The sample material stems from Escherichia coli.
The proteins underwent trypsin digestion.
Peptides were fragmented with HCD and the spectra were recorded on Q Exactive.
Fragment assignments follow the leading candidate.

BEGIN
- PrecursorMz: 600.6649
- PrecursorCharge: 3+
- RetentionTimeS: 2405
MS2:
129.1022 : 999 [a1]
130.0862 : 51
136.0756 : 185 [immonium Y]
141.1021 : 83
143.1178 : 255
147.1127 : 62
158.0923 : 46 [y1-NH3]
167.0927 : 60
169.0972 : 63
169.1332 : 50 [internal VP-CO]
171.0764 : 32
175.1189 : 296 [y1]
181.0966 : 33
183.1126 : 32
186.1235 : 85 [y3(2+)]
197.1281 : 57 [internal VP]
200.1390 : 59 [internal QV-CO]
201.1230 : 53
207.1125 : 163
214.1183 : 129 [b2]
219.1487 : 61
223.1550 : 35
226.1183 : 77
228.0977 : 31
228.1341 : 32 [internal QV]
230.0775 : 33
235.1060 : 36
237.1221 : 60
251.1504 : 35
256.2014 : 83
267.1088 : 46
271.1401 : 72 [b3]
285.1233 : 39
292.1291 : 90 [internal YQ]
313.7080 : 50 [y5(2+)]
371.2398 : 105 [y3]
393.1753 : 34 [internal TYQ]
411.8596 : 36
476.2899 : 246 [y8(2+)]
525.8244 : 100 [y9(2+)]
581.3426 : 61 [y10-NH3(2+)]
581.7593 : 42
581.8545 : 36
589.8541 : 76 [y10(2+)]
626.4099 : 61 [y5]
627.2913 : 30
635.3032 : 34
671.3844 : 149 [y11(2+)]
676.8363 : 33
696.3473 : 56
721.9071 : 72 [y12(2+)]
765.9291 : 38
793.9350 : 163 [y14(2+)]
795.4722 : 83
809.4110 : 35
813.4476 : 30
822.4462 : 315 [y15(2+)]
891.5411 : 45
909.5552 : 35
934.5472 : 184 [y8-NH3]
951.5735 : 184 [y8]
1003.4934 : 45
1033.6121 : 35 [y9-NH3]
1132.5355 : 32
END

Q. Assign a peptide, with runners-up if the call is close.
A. [Carbamidomethyl]-VGGSTYQVPVEVRPVR
Reliability: fairly high, 85%
Other possibilities: none

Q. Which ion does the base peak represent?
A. The annotation at m/z 129.1022 is a1, which stands for the first residue (V), charge 1+, minus CO.

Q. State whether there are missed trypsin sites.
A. None present.

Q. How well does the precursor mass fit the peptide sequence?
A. Taking 600.6636 as the calculated m/z, the error equals +2.2 ppm.

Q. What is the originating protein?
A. Small ribosomal subunit protein uS7 (rpsG, P66607), residues 80 to 95.